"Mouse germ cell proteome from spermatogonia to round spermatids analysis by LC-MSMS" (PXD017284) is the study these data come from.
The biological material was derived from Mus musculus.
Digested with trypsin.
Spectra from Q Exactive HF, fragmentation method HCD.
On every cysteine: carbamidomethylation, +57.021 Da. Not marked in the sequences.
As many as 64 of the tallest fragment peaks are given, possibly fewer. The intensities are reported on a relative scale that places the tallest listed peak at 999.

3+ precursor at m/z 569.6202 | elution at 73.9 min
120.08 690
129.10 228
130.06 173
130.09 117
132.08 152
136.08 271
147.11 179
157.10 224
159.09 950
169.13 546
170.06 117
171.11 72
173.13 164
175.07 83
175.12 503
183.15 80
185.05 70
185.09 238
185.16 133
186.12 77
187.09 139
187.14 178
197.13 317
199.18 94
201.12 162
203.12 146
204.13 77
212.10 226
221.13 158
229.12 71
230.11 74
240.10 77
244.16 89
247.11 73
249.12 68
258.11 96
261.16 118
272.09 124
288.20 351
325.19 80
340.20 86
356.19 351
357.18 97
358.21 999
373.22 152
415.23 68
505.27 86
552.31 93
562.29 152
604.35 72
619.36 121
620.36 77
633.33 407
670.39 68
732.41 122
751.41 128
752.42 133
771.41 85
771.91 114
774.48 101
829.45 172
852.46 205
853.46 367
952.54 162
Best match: QEVYTAWPVAGFPGGK
Probability correct: 99%
Modifications: none
Molecular formula: C81H115N19O22
Theoretical neutral mass: 1705.8464 Da
Precursor mass error: -4.5 ppm
Share of listed intensity explained: 45%
Cleavages seen: 11 of 15
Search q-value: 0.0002
From protein: ATPase family gene 2 protein homolog A (Afg2a, Q3UMC0)
Protein positions: 94-109
Taxon: Mus musculus
Order taken from the database: Q1-E2, Y4-W7
Peak labels: 120.08 -> imm F | 129.10 -> y(1)-H2O | 130.09 -> y(1)-NH3 | 136.08 -> imm Y | 147.11 -> y(1) | 159.09 -> imm W | 186.12 -> y(2)-H2O | 204.13 -> y(2) | 212.10 -> int. PGG | 230.11 -> a(2) | 240.10 -> b(2)-H2O | 258.11 -> b(2) | 261.16 -> y(3) | 325.19 -> int. PVAG | 340.20 -> y(4)-H2O | 357.18 -> b(3) | 358.21 -> y(4) | 415.23 -> y(9)^2 | 505.27 -> y(5) | 562.29 -> y(6) | 633.33 -> y(7) | 732.41 -> y(8) | 829.45 -> y(9)